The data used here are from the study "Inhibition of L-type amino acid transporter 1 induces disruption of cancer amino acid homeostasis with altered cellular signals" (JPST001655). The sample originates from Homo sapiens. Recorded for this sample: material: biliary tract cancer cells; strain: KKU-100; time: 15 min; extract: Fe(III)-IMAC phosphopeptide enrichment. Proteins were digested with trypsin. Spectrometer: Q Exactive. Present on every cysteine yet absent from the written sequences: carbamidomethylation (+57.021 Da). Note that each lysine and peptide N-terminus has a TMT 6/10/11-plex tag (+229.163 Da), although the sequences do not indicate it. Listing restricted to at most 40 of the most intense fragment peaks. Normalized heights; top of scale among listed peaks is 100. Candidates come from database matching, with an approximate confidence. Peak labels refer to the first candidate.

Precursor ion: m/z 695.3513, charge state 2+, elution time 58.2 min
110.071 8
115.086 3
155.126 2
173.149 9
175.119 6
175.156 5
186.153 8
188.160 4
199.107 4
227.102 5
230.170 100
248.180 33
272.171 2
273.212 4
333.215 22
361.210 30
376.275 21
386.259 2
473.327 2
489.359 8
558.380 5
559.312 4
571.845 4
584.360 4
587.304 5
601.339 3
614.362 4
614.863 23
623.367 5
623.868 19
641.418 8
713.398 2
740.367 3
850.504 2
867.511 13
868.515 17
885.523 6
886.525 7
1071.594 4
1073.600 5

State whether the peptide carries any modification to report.
Yes, report oxidation on M4 and phosphorylation on S5.

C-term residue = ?
Lysine, symbol K.

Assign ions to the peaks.
m/z 376.28: y1
m/z 489.36: y2
m/z 361.21: b1
m/z 587.30: b3
m/z 558.38: y3-98
m/z 333.22: a1
m/z 559.31: a3
m/z 230.17: cleaved tag

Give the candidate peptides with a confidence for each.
{"MPEM[Oxidation]S[Phospho]IK": "99%"}

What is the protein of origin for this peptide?
Neuroblast differentiation-associated protein AHNAK (AHNAK, Q09666), residues 1441 to 1447.